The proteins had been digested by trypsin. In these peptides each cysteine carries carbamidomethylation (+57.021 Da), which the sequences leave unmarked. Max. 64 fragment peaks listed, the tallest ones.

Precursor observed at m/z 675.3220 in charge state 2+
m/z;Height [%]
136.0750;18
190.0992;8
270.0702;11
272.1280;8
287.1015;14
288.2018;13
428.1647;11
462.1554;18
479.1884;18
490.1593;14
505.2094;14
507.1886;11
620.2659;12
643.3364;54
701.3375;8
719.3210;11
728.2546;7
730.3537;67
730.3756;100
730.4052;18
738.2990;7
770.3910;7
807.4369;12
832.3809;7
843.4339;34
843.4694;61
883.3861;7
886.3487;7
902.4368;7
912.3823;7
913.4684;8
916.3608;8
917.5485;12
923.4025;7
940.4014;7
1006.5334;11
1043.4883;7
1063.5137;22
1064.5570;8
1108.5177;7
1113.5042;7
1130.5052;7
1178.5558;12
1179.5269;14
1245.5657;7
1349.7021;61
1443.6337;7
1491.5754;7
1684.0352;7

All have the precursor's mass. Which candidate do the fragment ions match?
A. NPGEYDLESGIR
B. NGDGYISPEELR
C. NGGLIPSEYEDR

Option B.

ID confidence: 99%
Identified fragments: 288.2018 (y2), 643.3364 (y5), 730.3756 (y6), 843.4694 (y7), 1006.5334 (y8), 1178.5558 (y10), 287.1015 (b3), 507.1886 (b5), 620.2659 (b6), 270.0702 (b3-NH3), 490.1593 (b5-NH3), 916.3608 (b9-NH3), 479.1884 (a5), 136.0750 (immonium Y)